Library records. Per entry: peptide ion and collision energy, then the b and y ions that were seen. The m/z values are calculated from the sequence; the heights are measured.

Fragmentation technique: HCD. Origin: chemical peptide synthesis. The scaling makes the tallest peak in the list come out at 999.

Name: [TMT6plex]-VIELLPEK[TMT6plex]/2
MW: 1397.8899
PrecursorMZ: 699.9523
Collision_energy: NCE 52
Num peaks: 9
329.2386 939 b1
376.2757 360 y1
442.3227 440 b2
505.3183 80 y2
571.3653 999 b3
602.3711 320 y3
684.4493 120 b4
715.4551 40 y4
797.5334 10 b5

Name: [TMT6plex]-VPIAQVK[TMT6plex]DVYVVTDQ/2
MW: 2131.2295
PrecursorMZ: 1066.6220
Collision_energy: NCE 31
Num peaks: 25
147.0764 80 y1
262.1034 50 y2
329.2386 999 b1
363.1510 60 y3
426.2914 20 b2
462.2195 50 y4
539.3754 80 b3
561.2878 20 y5
597.9023 50 b7²⁺
610.4125 50 b4
655.4158 280 b8²⁺
704.9500 190 b9²⁺
738.4711 50 b5
786.4817 370 b10²⁺
836.0159 480 b11²⁺
837.5396 50 b6
885.5501 410 b12²⁺
902.5063 40 y14²⁺
936.0740 90 b13²⁺
993.5874 280 b14²⁺
1295.7045 40 y9
1309.8243 40 b8
1408.8928 20 b9
1571.9562 20 b10
1804.0054 60 y14

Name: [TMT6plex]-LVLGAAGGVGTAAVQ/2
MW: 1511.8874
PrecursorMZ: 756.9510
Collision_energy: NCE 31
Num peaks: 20
147.0764 967 y1
246.1448 709 y2
317.1819 97 y3
343.2543 81 b1
388.2191 32 y4
442.3227 161 b2
546.2882 32 y6
555.4067 177 b3
612.4282 97 b4
683.4653 338 b5
702.3781 64 y8
754.5024 435 b6
811.5239 242 b7
868.5453 999 b8
967.6138 548 b9
1024.6353 177 b10
1125.6830 161 b11
1196.7201 177 b12
1267.7572 338 b13
1366.8256 97 b14

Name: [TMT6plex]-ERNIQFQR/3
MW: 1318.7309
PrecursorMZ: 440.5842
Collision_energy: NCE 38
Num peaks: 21
175.1190 919 y1
225.6266 30 y3²⁺
258.1606 470 b2²⁺
303.1775 220 y2
315.1821 330 b3²⁺
359.2128 170 b1
371.7241 190 b4²⁺
403.2194 10 y6²⁺
435.7534 999 b5²⁺
450.2459 759 y3
481.2700 200 y7²⁺
509.2876 270 b6²⁺
515.3139 40 b2
573.3169 300 b7²⁺
578.3045 599 y4
629.3568 20 b3
691.3886 160 y5
742.4409 30 b4
805.4315 130 y6
870.4995 50 b5
1017.5679 10 b6